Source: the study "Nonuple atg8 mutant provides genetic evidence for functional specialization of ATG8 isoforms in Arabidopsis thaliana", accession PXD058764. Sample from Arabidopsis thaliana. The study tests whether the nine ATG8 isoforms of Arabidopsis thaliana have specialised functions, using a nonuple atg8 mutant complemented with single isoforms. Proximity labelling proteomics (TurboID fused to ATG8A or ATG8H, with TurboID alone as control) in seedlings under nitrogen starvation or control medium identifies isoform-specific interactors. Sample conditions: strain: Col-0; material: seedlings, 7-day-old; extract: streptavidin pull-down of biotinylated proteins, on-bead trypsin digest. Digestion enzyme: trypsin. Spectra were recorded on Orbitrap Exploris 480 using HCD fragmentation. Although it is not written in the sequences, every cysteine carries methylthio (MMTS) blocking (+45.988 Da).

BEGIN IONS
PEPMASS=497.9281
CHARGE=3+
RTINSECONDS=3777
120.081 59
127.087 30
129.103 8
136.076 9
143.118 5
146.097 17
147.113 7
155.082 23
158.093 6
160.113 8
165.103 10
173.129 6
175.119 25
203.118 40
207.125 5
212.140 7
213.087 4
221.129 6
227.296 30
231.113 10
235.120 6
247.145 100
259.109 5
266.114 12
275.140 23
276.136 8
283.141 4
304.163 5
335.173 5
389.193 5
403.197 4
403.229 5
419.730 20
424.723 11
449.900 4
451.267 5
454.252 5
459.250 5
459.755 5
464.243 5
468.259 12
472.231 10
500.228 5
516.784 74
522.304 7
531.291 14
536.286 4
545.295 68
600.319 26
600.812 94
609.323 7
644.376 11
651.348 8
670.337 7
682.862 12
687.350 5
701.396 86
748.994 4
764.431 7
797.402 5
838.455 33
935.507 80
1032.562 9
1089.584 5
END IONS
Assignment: [+26.0157]-TFQGPPHGIQVER (leaning)
Measured neutral mass: 1490.762 Da
Matched peaks: y1 (175.119), y2 (304.163), y3 (403.229), y4 (531.291), y5 (644.376), y6 (701.396), y7 (838.455), y7++ (419.730), y8 (935.507), y8++ (468.259), y9 (1032.562), y9++ (516.784), y10 (1089.584), y10++ (545.295), y11++ (609.323), y12++ (682.862), b2 (275.140), b3 (403.197), y1-NH3 (158.093), y8-H2O++ (459.250), y10-H2O++ (536.286), y11-H2O++ (600.319), y11-NH3++ (600.812), a2 (247.145), internal-GP-CO (127.087), internal-GP (155.082), internal-PH-CO (207.125), internal-PH (235.120), internal-FQ (276.136), internal-QGP (283.141), internal-GPPH (389.193), Imm-F (120.081), y8-H2O++ isotope (459.755)